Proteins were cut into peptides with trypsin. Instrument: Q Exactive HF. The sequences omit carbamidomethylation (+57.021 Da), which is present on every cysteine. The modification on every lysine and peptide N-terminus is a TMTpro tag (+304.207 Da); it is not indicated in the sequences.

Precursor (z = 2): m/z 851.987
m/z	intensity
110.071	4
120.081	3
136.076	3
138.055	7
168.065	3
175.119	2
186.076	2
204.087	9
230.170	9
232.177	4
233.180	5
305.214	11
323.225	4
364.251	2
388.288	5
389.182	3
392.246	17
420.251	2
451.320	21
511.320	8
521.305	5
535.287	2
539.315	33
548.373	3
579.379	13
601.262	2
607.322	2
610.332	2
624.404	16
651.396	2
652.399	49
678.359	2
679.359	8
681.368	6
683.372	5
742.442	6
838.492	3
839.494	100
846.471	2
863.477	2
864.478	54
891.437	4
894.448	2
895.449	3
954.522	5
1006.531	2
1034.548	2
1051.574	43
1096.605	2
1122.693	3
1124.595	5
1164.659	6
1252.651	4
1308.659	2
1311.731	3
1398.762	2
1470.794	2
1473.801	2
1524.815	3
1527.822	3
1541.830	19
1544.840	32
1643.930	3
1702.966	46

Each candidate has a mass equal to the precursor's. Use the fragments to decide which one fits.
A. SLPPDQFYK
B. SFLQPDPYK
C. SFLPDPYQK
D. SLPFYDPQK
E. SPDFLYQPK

Candidate C: SFLPDPYQK.

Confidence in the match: high, 99%
Annotated peaks: [(839.494, "y4"), (864.478, "b5"), (652.399, "b3"), (1702.966, "prec"), (1051.574, "y6"), (539.315, "b2"), (451.320, "y1"), (392.246, "b1"), (624.404, "a3"), (579.379, "y2"), (305.214, "intact tag"), (511.320, "a2"), (742.442, "y3"), (1164.659, "y7"), (521.305, "b2-H2O"), (954.522, "y5"), (1124.595, "b7"), (1252.651, "b8"), (120.081, "F immonium"), (389.182, "int. PYQ"), (136.076, "Y immonium"), (1311.731, "y8"), (601.262, "int. PDPYQ"), (364.251, "a1"), (1096.605, "a7"), (420.251, "y4²⁺"), (846.471, "b5-H2O"), (1034.548, "y6-NH3")]